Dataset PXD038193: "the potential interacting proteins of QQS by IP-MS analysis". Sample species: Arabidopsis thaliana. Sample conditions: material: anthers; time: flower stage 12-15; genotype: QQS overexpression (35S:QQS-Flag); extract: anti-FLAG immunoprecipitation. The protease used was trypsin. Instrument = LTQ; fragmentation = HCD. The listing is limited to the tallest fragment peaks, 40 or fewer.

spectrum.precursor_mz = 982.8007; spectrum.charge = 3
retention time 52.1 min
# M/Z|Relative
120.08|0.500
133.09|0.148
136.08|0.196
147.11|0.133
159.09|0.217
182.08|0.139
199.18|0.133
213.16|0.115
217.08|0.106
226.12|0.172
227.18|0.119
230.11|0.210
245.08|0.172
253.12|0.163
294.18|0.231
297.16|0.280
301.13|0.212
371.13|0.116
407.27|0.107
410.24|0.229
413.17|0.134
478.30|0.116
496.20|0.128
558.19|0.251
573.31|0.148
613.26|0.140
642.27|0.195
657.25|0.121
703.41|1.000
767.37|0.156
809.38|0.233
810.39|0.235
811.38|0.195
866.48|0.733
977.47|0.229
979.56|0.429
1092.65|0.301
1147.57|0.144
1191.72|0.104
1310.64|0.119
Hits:
1. WNYDGSSTGQAAGEDSEVILYPQAIFK (prob. 90%)
Chemical formula: C132H192N32O45
Monoisotopic mass: 2945.3719 Da
Mass error: +2.8 ppm
Cleavages seen: 10 of 26
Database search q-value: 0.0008
From protein: Glutamine synthetase cytosolic isozyme 1-3 (GLN1-3, Q9LVI8)
Protein's organism: Arabidopsis thaliana
Observed mass: 2945.380 Da
Assigned peaks: immonium F at 120.08, immonium Y at 136.08, y(1) at 147.11, immonium W at 159.09, int IL-28 at 199.18, int VI at 213.16, int SE at 217.08, int PQ at 226.12, int IL at 227.18, int ED at 245.08, y(2) at 294.18, int PQA at 297.16, b(2) at 301.13, y(3) at 407.27, int PQAI at 410.24, y(4) at 478.30, y(6) at 703.41, y(7) at 866.48, y(8) at 979.56, y(9) at 1092.65, y(10) at 1191.72